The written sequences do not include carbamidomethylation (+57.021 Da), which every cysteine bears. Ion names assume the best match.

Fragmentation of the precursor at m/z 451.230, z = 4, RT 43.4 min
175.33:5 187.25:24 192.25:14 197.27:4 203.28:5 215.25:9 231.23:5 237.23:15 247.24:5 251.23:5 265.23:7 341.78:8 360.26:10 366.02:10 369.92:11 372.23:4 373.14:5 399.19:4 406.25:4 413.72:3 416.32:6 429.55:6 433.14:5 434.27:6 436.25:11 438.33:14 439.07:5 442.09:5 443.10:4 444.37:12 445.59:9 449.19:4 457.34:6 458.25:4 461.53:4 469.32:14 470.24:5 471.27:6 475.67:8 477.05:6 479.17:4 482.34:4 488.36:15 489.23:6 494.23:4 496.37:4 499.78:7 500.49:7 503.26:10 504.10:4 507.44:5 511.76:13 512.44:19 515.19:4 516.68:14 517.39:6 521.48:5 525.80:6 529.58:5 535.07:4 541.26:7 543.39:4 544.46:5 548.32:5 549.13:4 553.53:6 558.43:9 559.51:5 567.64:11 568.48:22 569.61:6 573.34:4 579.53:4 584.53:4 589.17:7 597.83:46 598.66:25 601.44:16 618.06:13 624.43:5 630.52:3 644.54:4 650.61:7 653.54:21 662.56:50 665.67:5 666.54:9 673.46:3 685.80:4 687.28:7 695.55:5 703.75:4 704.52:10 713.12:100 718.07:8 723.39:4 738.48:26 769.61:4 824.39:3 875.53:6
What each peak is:
  237.23 a2
  265.23 b2
  360.26 y3
  369.92 y6^2+
  438.33 y7^2+
  488.36 y4
  489.23 y4 iso1
  511.76 y8^2+
  597.83 y10^2+
  601.44 y5 or b10^2+
  653.54 y11-H2O^2+
  662.56 y11^2+
  713.12 y12^2+
  738.48 y6
  875.53 y7
Peptide call: YTLTEGDFHHLKNAR - very high
Modifications: none | Elemental formula: C80H120N24O24 | Matched intensity: 38% | Bonds covered: 9 of 14 | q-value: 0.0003 | Observed mass: 1800.891 Da | Order not fixed by the main ion series: Y1-T2, G6-D7, H10-L11, N13-R15

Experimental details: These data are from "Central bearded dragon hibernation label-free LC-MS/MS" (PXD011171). Organism of origin: Pogona vitticeps. Peptides were produced with trypsin as the protease. Note that the instrument was Orbitrap Fusion Lumos. Low-resolution MS/MS; allow 0.5 m/z on fragment masses.